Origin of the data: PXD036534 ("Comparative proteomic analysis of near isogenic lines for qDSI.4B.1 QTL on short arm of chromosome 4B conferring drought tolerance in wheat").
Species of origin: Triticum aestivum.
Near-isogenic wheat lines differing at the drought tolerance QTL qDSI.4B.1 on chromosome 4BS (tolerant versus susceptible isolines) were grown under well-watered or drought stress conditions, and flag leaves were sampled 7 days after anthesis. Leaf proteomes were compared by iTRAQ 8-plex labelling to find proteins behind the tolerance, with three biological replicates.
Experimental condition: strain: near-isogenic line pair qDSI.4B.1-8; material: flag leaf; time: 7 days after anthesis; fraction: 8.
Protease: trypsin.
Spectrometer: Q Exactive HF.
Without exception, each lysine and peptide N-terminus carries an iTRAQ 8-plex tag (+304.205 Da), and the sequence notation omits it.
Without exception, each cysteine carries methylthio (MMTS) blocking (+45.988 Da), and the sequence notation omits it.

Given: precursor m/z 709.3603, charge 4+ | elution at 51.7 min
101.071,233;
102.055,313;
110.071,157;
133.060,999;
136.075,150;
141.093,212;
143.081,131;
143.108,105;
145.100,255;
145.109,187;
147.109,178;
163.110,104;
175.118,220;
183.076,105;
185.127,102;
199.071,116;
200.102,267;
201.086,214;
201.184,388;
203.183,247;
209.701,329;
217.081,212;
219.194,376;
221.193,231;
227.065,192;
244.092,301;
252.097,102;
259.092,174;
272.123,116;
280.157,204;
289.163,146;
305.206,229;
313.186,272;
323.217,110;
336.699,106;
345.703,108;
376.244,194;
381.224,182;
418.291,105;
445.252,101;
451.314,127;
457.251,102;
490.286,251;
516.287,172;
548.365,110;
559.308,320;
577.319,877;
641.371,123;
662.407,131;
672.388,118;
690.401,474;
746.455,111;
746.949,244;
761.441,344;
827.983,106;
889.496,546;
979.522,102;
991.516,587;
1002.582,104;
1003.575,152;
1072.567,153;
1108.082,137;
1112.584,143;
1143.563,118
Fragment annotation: y1 at 133.060, b1 at 376.244, b2 at 490.286, b3 at 577.319, b4 at 690.401, b5 at 761.441, b6 at 889.496, b7 at 1002.582, b9++ at 746.455, b10++ at 827.983, b13++ at 979.522, b15++ at 1072.567, b16++ at 1108.082, y2-H2O at 244.092, b3-H2O at 559.308, b4-H2O at 672.388, a4 at 662.407, internal EAA at 272.123, internal LAQ at 313.186, Q immonium at 101.071, E immonium at 102.055, Y immonium at 136.075
Interpretation: ANSLAQLGKYTSDGEAAEASEN - near certain, 99%
Modifications: only the fixed ones
Chemical formula: C105[13C]14H192N32[15N]2O45
Monoisotopic mass: 2833.4191 Da
Intensity explained: 45%
Cleavages seen: 13 of 21
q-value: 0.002
Peptide ends: one end was not made by the enzyme